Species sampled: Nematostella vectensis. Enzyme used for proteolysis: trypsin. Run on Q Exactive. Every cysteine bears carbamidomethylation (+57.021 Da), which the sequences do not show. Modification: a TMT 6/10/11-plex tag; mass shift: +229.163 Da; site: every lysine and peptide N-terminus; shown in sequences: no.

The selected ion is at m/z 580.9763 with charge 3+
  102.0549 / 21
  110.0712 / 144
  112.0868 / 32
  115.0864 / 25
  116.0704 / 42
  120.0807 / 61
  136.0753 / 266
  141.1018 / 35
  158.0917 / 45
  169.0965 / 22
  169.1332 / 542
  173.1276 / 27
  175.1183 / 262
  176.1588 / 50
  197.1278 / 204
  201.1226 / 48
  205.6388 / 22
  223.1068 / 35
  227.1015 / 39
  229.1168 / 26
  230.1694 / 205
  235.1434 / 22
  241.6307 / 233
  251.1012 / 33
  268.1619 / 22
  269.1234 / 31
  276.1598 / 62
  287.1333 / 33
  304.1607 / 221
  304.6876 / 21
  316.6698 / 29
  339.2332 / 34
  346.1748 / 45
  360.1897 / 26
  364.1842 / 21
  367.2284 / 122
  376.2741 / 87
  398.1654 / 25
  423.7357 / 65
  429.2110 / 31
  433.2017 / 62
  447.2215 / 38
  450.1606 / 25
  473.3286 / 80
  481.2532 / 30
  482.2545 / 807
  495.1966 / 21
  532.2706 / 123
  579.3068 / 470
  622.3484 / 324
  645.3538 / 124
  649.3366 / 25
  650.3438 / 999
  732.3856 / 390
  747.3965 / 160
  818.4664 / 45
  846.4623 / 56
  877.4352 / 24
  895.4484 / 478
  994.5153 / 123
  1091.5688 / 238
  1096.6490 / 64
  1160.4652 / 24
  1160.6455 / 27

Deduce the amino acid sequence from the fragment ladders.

Precursor neutral mass is 1739.907 Da (m/z 580.9763, charge state 3+).

Here is the y series, read from the C-terminus and starting from water plus a proton (19.018):
y1 175.1183: +156.1005 = R
y2 304.1607: +129.0424 = E
y3 433.2017: +129.0410 = E
y4 532.2706: +99.0689 = V
y5 645.3538: +113.0832 = L/I
y6 732.3856: +87.0318 = S
y7 895.4484: +163.0628 = Y
y8 994.5153: +99.0669 = V
y9 1091.5688: +97.0535 = P
Remainder from the last y ion to MH+: 649.35 = a gap (residues unknown)

b series, read from the N-terminus, starting from a proton (1.007):
b1 367.2284: +366.2211 = H with the terminal +229.16
b2 482.2545: +115.0261 = D
b3 579.3068: +97.0523 = P
b4 650.3438: +71.0370 = A
b5 747.3965: +97.0527 = P
b6 846.4623: +99.0658 = V

Match = HDPAPVYSLVEER, mass (calc.) = 1739.905 Da. The ladders do not distinguish L from I.

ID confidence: 99%
Fragment annotation: y1 (175.1183), y2 (304.1607), y3 (433.2017), y4 (532.2706), y5 (645.3538), y6 (732.3856), y7 (895.4484), y8 (994.5153), y9 (1091.5688), b1 (367.2284), b2 (482.2545), b2 2+ (241.6307), b3 (579.3068), b4 (650.3438), b5 (747.3965), b6 (846.4623), b6 2+ (423.7357), y1-NH3 (158.0917), y2-NH3 (287.1333), y7-H2O (877.4352), b4-H2O 2+ (316.6698), a1 (339.2332), a4 (622.3484), a6 (818.4664), int(PA-CO) (141.1018), int(PA) (169.0965), int(PV-CO) (169.1332), int(SL-CO) (173.1276), int(PV) (197.1278), int(SL) (201.1226), int(YS-CO) (223.1068), int(VE) (229.1168), int(YS) (251.1012), int(YSL-H2O) (346.1748), int(PVY) (360.1897), int(YSL) (364.1842), int(PVYS) (447.2215), immonium E (102.0549), immonium H (110.0712), immonium R-NH3 (112.0868), immonium Y (136.0753), whole tag (230.1694)